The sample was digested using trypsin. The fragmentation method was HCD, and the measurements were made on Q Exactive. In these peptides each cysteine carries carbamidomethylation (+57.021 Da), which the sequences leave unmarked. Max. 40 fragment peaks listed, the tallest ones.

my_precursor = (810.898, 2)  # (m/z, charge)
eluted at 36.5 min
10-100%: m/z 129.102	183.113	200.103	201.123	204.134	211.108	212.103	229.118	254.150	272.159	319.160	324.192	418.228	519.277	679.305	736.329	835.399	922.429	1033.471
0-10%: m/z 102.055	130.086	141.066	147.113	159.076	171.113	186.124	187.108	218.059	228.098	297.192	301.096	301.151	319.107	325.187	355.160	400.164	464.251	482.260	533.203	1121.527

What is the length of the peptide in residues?
It contains 16 residues.

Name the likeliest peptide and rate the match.
1) EVLGTAQSVGCTVDGK - 99%

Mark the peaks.
y_1 147.113
y_2 204.134
y_3 319.160
y_4 418.228
y_5 519.277
y_6 679.305
y_7 736.329
y_8 835.399
y_9 922.429
y_11 1121.527
b_2 229.118
y_1-H2O 129.102
y_1-NH3 130.086
y_2-H2O 186.124
y_2-NH3 187.108
y_3-H2O 301.151
y_10-NH3 1033.471
b_2-H2O 211.108
b_3-H2O 324.192
b_5-H2O 482.260
a_1 102.055
a_2 201.123
int(GT-H2O) 141.066
int(GT) 159.076
int(LG) 171.113
int(AQ) 200.103
int(GC) 218.059
int(LGT-H2O) 254.150
int(LGT) 272.159
int(GCT-H2O) 301.096
int(GCT) 319.107

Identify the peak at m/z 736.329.
Peak m/z 736.329 -> y_7: the last 7 residues (GCTVDGK), charge 1+.

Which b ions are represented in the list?
b2.

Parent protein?
Large ribosomal subunit protein uL11 (RpL12, Q4V5X9), residues 273 to 288.

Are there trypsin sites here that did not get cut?
There are none.